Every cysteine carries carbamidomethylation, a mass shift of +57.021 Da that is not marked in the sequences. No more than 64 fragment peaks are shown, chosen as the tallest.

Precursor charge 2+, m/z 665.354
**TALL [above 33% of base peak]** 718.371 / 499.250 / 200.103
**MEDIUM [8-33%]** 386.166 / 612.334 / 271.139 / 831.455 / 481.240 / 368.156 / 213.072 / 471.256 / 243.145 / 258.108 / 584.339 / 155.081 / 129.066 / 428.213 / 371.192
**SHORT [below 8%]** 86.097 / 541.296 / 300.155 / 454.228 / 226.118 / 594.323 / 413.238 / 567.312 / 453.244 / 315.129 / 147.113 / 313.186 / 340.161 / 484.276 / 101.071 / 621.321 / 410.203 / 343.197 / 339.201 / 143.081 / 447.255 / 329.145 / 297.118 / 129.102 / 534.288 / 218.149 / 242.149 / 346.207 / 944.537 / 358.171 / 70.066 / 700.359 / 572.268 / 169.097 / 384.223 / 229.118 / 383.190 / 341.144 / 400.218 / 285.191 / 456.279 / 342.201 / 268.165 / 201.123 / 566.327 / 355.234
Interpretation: GAAAN(+0.98)IIPSSTGAAK
Match probability: 0.99
Mods: deamidation on N5
Chemical formula: C56H96N16O21
Backbone bonds with an ion: 12 of 14
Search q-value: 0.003
From protein: Glyceraldehyde-3-phosphate dehydrogenase (CNAG_06699, J9VRH1)
Residues: 200-214
Organism: Cryptococcus neoformans
Neutral mass: 1328.693 Da
Order not fixed by the main ion series: G1-A2, G12-A13
Matched peaks: [(718.371, "y8"), (499.250, "b6"), (200.103, "b3"), (386.166, "b5"), (612.334, "b7"), (271.139, "b4"), (831.455, "y9"), (481.240, "b6-H2O"), (368.156, "b5-H2O"), (471.256, "a6"), (243.145, "a4"), (258.108, "int(AAN(+0.98))"), (584.339, "a7"), (129.066, "b2"), (371.192, "int(AAN(+0.98)I)"), (86.097, "imm(L/I)"), (300.155, "int(AN(+0.98)I)"), (594.323, "b7-H2O"), (413.238, "int(AN(+0.98)II)"), (147.113, "y1"), (101.071, "a2"), (621.321, "y7"), (143.081, "int(AA)"), (447.255, "y5"), (329.145, "int(AAAN(+0.98))"), (129.102, "y1-H2O"), (534.288, "y6"), (218.149, "y2"), (346.207, "y4"), (944.537, "y10"), (358.171, "a5"), (70.066, "imm(P)"), (700.359, "y8-H2O"), (229.118, "int(N(+0.98)I)"), (342.201, "int(N(+0.98)II)"), (201.123, "y2-NH3")]

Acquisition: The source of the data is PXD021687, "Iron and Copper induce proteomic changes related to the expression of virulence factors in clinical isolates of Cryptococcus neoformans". organism=Cryptococcus neoformans VNI. Cells were broken by bead beating in lysis buffer and the cytoplasmic extract was cleaned on a concentrator gel. Proteins were reduced, alkylated and digested in-gel with trypsin. Label-free nanoLC-MS/MS was run on an EASY-nLC1000 with a Q Exactive HF. The sample: strain: clinical isolate 2807 (VNI); material: cytoplasmic protein extract of yeast cells; medium: minimal medium. Proteins were cut into peptides with trypsin. Tandem mass spectra were obtained on Q Exactive HF.